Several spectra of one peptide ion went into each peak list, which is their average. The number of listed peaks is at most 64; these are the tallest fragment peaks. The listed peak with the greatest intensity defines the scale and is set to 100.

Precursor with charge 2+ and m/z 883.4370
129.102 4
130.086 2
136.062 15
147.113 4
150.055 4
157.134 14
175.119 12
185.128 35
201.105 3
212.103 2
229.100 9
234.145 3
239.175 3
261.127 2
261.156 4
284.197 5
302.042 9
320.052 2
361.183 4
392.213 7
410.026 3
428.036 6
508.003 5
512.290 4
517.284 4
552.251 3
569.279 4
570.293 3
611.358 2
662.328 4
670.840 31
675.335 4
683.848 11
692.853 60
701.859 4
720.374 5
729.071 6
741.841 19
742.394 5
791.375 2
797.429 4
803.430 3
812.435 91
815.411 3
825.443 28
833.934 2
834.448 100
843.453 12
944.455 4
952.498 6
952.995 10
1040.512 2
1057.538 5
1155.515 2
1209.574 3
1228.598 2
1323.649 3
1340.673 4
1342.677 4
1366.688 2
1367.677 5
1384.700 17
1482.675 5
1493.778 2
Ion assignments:
175.119: y1 +R
361.183: y3 +GE
517.284: y4 +R
1155.515: y9
1482.675: y12 +PMV
741.841: y12++
791.375: y13++ +V
185.128: b2 +AL
284.197: b3 +V
512.290: b5 +PM
611.358: b6 +V
815.411: y7-H3PO4
944.455: y8-H3PO4
1057.538: y9-H3PO4
1384.700: y12-H3PO4
692.853: y12-H3PO4++
742.394: y13-H3PO4++
1493.778: b14-H3PO4
157.134: a2
834.448: prec-H3PO4++
201.105: int PM-CO
229.100: int PM
570.293: int PMVIE
Best match: ALVPMVIEQTS[+79.9663]RGER
Est. probability: 55%
Other candidates: ALVPMVIEQT[+79.9663]SRGER (40%)
Protein: ATP-dependent Clp protease proteolytic subunit (clpP, P0A6G7); Residues: 15-29; Taxon: Escherichia coli

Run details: Sampled organism(s): Escherichia coli. Fragmentation used: HCD.